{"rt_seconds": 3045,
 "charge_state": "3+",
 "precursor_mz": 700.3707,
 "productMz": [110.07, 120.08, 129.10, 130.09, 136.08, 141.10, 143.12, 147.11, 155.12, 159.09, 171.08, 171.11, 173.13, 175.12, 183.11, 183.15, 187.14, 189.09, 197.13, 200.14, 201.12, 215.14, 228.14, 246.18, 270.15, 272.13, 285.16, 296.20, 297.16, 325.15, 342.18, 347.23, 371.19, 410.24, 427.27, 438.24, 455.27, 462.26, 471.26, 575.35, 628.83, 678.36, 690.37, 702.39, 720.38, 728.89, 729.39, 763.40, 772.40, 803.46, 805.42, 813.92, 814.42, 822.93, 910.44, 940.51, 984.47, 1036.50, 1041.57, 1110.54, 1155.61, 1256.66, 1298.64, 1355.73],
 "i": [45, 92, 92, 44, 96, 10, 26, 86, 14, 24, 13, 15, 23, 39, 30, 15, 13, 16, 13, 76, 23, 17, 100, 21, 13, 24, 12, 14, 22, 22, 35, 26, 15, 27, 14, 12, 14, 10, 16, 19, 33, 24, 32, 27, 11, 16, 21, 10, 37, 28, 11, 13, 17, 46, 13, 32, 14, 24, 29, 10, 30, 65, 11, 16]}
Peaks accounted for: 147.11 = y1 +K, 246.18 = y2 +V, 347.23 = y3 +T, 462.26 = y4 +D, 575.35 = y5 +L, 690.37 = y6 +D, 803.46 = y7 +L, 940.51 = y8 +H, 1041.57 = y9 +T, 1155.61 = y10 +N, 1256.66 = y11 +T, 628.83 = y11^2, 1355.73 = y12 +V, 678.36 = y12^2, 728.89 = y13^2 +T, 772.40 = y14^2 +S, 822.93 = y15^2 +T, 228.14 = b3 +GGI, 342.18 = b4 +N, 455.27 = b5 +L, 129.10 = y1-H2O, 130.09 = y1-NH3, 720.38 = y13-NH3^2, 763.40 = y14-H2O^2, 813.92 = y15-H2O^2, 814.42 = y15-NH3^2, 325.15 = b4-NH3, 438.24 = b5-NH3, 200.14 = a3, 427.27 = a5, 143.12 = int. GI-CO, 171.08 = int. TS-H2O, 171.11 = int. GI, 173.13 = int. TV-CO, 183.11 = int. TV-H2O, 187.14 = int. LT-CO, 189.09 = int. TS, 197.13 = int. LT-H2O, 201.12 = int. TV, 215.14 = int. LT, 285.16 = int. GIN, 110.07 = Imm-H, 729.39 = y13^2 isotope
Candidates:
* GGINLTSTVTNTHLDLDTVK 99%
Formula: C89H151N25O33
Calculated monoisotopic mass: 2098.0906 Da
Error: -0.2 ppm
Bonds covered: 17 of 19
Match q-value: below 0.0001

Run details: The proteins underwent trypsin digestion. Precursor fragmentation: HCD.